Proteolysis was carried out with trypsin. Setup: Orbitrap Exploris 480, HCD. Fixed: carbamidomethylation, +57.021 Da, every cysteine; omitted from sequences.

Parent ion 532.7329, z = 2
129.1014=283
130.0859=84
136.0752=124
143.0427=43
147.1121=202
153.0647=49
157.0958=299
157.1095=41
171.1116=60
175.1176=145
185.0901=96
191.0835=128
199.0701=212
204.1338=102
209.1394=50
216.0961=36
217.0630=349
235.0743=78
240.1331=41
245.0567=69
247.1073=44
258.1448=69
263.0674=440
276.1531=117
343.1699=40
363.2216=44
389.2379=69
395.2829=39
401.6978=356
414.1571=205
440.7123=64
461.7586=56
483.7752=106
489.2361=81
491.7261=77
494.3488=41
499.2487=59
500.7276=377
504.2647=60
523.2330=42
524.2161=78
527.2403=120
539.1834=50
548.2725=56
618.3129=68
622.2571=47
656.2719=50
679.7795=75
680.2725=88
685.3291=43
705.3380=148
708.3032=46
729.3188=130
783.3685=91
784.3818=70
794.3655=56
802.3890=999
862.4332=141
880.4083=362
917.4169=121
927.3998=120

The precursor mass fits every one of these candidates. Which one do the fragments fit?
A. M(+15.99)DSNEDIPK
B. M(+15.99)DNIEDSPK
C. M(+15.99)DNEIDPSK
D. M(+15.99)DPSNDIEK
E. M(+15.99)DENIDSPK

Best fit: D

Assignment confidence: 99%
Fragment matches: 147.11 [y1] | 276.15 [y2] | 389.24 [y3] | 504.26 [y4] | 618.31 [y5] | 705.34 [y6] | 802.39 [y7] | 401.70 [y7++] | 917.42 [y8] | 263.07 [b2] | 129.10 [y1-H2O] | 130.09 [y1-NH3] | 258.14 [y2-H2O] | 784.38 [y7-H2O] | 199.07 [b2-CH4SO] | 245.06 [b2-H2O] | 235.07 [a2] | 500.73 [p-CH4SO++] | 524.22 [p-NH3++] | 414.16 [int DPSN] | 527.24 [int PSNDI]